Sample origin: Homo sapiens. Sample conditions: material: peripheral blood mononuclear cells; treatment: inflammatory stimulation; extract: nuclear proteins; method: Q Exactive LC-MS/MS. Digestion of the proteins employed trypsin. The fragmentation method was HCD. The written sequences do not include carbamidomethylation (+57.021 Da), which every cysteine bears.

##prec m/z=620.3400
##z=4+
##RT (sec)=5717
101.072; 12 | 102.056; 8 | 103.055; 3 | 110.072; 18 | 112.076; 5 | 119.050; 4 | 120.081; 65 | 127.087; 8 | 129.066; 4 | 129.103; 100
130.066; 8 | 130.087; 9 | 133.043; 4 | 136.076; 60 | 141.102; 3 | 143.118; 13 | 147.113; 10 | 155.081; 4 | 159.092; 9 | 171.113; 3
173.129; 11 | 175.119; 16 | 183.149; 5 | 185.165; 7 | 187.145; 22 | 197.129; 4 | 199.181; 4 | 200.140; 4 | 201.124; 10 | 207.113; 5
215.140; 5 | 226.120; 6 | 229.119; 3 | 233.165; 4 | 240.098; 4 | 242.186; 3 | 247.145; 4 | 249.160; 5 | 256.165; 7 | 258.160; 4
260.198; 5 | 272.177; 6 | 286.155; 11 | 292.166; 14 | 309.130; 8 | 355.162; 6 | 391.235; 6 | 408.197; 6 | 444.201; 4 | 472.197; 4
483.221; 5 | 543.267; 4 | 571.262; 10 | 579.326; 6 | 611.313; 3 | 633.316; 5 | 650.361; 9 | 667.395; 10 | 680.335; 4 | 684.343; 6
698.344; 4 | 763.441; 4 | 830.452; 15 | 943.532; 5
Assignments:
147.11 → y(1)
260.20 → y(2)
667.40 → y(6)
830.45 → y(7)
943.53 → y(8)
579.33 → y(20) 4+
292.17 → b(2)
391.24 → b(3)
129.10 → y(1)-H2O
130.09 → y(1)-NH3
242.19 → y(2)-H2O
650.36 → y(6)-NH3
226.12 → internal-PGA
309.13 → internal-GNH
355.16 → internal-PGAE
408.20 → internal-GNHV
472.20 → internal-YGNH
483.22 → internal-PGAEQ
101.07 → imm(Q)
102.06 → imm(E)
110.07 → imm(H)
120.08 → imm(F)
136.08 → imm(Y)
159.09 → imm(W)
Interpretation: YKVWIKPGAEQSFLYGNHVLK isolated at M+1
Confidence in the match: highly likely, 90%
PTMs: none; Molecular formula: C119H177N29O29; Explained intensity: 62%; Backbone bonds with an ion: 8 of 20; Protein: 60S ribosome subunit biogenesis protein NIP7 homolog (NIP7, Q9Y221); Position in protein: 95-115; Precursor neutral mass: 2477.331 Da (M+1 peak)